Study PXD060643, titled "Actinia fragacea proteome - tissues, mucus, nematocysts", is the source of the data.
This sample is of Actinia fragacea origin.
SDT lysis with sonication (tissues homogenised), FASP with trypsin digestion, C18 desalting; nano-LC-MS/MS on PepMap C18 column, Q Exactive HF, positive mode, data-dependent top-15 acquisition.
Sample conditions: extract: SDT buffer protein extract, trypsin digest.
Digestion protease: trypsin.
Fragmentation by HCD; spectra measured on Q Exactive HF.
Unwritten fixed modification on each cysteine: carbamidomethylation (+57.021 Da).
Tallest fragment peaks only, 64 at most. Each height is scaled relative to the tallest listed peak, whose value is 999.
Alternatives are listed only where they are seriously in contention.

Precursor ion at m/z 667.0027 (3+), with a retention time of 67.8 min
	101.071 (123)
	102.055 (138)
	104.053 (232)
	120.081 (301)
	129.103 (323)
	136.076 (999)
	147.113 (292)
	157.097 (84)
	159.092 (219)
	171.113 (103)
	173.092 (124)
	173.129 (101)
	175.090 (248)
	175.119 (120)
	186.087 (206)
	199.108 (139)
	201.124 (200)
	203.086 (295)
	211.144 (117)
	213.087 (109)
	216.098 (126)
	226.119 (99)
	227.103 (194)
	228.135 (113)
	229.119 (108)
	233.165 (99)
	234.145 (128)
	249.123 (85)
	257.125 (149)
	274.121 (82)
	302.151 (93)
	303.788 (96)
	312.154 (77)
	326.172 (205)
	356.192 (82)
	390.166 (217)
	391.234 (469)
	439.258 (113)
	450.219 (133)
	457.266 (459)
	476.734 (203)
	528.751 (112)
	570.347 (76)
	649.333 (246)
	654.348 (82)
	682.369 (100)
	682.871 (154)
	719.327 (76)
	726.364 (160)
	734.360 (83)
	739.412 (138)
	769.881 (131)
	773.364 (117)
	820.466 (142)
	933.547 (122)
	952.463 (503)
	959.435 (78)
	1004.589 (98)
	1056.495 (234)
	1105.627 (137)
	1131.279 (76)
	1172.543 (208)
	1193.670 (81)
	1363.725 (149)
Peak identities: 102.055 immonium E, 104.053 immonium M, 129.103 y_1-H2O, 136.076 immonium Y, 147.113 y_1, 175.090 y_3++, 186.087 b_2, 234.145 y_2, 257.125 b_3, 302.151 internal MIG, 356.192 b_4, 390.166 internal YPE, 450.219 y_4, 476.734 y_8++, 719.327 internal PEYITD, 726.364 y_6, 952.463 y_8, 1172.543 y_10
First choice: ANAVINMIGYPEYITDSK
Estimated confidence: high, 99%
PTMs: none
Elemental formula: C89H139N21O29S
Theoretical neutral mass: 1997.9768 Da
Intensity explained: 40%
Bond coverage: 10 of 17
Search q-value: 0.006
Order not shown by the fragments: A1-N2, I5-I8, G9-Y10, P11-E12, Y13-I14